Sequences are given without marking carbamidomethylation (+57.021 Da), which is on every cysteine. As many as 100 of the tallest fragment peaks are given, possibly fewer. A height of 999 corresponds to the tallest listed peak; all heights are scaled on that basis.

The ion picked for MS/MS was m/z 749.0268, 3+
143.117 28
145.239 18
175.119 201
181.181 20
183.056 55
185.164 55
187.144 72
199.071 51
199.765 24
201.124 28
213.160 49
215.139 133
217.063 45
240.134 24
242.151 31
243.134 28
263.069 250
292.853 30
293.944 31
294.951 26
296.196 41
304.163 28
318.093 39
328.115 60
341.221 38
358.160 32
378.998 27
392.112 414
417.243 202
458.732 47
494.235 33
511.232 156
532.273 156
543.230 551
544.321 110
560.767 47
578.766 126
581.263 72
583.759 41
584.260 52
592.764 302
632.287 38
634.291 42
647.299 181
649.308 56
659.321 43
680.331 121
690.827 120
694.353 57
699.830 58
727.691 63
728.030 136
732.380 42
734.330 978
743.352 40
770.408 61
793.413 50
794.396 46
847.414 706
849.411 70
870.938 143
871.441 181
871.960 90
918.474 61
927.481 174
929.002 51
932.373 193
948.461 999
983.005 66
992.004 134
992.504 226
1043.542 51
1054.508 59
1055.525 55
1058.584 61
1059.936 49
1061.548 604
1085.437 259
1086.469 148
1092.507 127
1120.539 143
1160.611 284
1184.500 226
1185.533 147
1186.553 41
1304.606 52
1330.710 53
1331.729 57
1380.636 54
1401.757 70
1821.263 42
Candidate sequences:
#1 M[+15.9949]DEISDHAK[+42.0106]VLTLSDDLER: 99%
Theoretical neutral mass: 2244.0580 Da
Explained intensity: 71%
Backbone bonds with an ion: 15 of 18
From protein: Eukaryotic translation initiation factor 5 (EIF5, P55010)
Protein's organism: Homo sapiens
Observed mass: 2244.059 Da
Order not shown by the fragments: M1-D2, S5-H7
Peaks accounted for:
143.117: imm K(ac)
175.119: y1
185.164: int. VL-28
187.144: int. LT-28
199.071: b2-64
201.124: int. IS
213.160: int. VL
215.139: int. LT
242.151: int. AK[+42.0106]
243.134: int. EI
263.069: b2
304.163: y2
318.093: int. SDD
328.115: b3-64
358.160: int. DEI
392.112: b3
417.243: y3
494.235: int. DHAK[+42.0106]
532.273: y4
543.230: b9^2
583.759: b10-18^2
584.260: b10-18^2 iso1
592.764: b10^2
647.299: y5
649.308: b11^2
690.827: b12-18^2
699.830: b12^2
727.691: precursor-64^3
728.030: precursor-64^3 iso1
734.330: y6
743.352: precursor-17^3
847.414: y7
870.938: y15^2
871.441: y15^2 iso1
918.474: y16-18^2
927.481: y16^2
948.461: y8
983.005: y17-18^2
992.004: y17^2
992.504: y17^2 iso1
1043.542: y9-18
1061.548: y9
1160.611: y10
1330.710: y11
1380.636: b12-18
1401.757: y12

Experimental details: The sample comes from Homo sapiens. Protein amino groups acetylated, ubiquitin removed by USP2 catalytic core, freed lysine amines chemically tagged; ubiquitinated peptides isolated by COFRADIC fractionation; LC-MS/MS on Q Exactive. enzyme=trypsin. Fragmentation mode: HCD.